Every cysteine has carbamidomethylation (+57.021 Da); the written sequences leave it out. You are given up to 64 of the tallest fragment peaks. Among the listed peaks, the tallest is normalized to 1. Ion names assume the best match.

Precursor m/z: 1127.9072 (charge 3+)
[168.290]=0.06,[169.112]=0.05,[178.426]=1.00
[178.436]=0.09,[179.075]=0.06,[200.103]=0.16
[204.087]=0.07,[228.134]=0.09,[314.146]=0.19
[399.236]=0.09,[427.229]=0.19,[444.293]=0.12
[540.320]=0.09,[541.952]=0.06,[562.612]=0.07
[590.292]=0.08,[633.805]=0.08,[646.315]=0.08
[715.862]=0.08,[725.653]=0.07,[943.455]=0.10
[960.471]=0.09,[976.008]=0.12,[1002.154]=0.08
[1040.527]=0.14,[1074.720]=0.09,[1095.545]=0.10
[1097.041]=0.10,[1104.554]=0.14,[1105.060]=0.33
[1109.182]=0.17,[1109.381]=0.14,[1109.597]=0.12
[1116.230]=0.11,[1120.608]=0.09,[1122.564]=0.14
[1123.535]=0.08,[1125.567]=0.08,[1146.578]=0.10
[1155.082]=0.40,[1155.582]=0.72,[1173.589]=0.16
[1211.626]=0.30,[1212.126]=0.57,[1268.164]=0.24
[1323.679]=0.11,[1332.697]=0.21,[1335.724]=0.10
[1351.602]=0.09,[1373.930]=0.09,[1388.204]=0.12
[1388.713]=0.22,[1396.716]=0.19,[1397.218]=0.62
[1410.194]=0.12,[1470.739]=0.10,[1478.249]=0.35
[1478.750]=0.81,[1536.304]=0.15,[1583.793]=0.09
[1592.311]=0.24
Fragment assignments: {"y4": 444.29, "y18²⁺": 976.01, "y19²⁺ +E": 1040.53, "y20²⁺ +Q": 1104.55, "y21²⁺ +T": 1155.08, "y22²⁺ +L": 1211.63, "y23²⁺ +L": 1268.16, "y24²⁺ +E": 1332.70, "y25²⁺ +Q": 1396.72, "y26²⁺ +Y": 1478.25, "b2 +AQ": 200.10, "b3 +N": 314.15, "b4 +L": 427.23, "b5 +Y": 590.29, "b8 +QEL": 960.47, "y20-H2O²⁺": 1095.55, "y21-NH3²⁺": 1146.58, "y24-H2O²⁺": 1323.68, "y25-NH3²⁺": 1388.20, "b8-NH3": 943.46, "a4": 399.24, "y20²⁺ M+1": 1105.06, "y21²⁺ M+1": 1155.58, "y22²⁺ M+1": 1212.13, "y25-NH3²⁺ M+1": 1388.71, "y25²⁺ M+1": 1397.22, "y26²⁺ M+1": 1478.75}
Interpretation: AQNLYQELLTQEGQASFQGLKDNVFDGLVR (prob. 90%)
Modified residues: none; Molecular formula: C149H233N41O49; Precursor mass error: -0.1 ppm; Backbone bonds with an ion: 12 of 29; From protein: Apolipoprotein B-100 (APOB, P04114); Residues: 4148-4177; Protein's organism: Homo sapiens; Precursor neutral mass: 3380.700 Da; Order taken from the database: A1-Q2, G13-D26, G27-R30

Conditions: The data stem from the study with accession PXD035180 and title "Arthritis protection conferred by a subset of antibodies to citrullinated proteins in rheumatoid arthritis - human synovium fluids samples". Species of origin: Homo sapiens. Sample details: material: synovial fluid, immunoprecipitated; clinical group: rheumatoid arthritis. Proteins were cut into peptides with trypsin. Mass spectrometer: Orbitrap Fusion Lumos. Fragmentation method: HCD.